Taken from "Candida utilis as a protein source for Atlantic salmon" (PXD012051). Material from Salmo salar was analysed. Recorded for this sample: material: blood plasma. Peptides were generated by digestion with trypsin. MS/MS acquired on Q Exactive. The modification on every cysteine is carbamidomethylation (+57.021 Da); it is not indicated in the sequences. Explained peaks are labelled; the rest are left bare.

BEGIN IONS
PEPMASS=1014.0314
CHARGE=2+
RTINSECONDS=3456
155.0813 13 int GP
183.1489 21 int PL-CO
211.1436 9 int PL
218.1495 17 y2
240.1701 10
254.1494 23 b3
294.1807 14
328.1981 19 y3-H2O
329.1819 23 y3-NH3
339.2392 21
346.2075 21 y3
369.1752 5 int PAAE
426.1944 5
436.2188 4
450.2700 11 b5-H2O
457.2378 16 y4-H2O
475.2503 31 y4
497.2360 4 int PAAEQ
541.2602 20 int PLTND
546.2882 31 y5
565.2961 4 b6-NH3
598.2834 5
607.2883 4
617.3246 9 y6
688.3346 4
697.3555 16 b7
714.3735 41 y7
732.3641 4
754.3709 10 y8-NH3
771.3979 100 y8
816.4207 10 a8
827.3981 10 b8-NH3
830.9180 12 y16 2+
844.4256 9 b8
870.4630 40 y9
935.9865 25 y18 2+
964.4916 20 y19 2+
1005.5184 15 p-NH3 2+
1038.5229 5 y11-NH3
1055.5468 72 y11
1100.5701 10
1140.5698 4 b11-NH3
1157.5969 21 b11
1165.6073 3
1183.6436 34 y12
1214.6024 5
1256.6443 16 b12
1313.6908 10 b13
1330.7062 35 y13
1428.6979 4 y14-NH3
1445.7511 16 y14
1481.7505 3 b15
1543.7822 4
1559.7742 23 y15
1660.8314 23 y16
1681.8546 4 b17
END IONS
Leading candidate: VGPLTNDFKGQVGPAAEQAK
Match confidence: 0.99
Formula: C89H143N25O29; Theoretical neutral mass: 2026.0484 Da; Matched intensity: 90%; Backbone bonds with an ion: 17 of 19; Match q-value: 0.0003; Order not fixed by the main ion series: G10-Q11, A19-K20